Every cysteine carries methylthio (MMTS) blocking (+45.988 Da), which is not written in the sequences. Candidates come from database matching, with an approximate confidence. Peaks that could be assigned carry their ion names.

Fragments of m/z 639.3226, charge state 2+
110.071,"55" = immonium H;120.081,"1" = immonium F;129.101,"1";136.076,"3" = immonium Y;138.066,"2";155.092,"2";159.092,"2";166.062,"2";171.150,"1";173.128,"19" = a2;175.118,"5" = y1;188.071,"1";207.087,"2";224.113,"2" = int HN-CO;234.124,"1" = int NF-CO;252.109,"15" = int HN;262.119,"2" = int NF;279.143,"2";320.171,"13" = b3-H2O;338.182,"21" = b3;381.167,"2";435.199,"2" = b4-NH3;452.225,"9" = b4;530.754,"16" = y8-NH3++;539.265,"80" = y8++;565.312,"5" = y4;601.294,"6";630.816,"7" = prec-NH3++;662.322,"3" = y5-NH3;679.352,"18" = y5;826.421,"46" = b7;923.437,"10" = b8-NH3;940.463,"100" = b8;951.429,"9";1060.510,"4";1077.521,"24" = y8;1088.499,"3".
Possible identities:
- SIHNFNINYR 99%
Elemental formula: C57H84N18O16 | Calculated mass: 1276.6313 Da | Error: -0.5 ppm | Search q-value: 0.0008 | Taxon: Homo sapiens | Neutral mass: 1276.631 Da | Order not fixed by the main ion series: S1-I2

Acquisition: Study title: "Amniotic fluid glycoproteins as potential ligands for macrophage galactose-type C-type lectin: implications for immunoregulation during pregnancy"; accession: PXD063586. The material is from Homo sapiens. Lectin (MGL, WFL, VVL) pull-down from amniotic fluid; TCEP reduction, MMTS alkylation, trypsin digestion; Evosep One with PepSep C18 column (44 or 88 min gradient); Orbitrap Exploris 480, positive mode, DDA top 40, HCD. Sample conditions: material: amniotic fluid. Cleaved with trypsin. Which instrument? Orbitrap Exploris 480.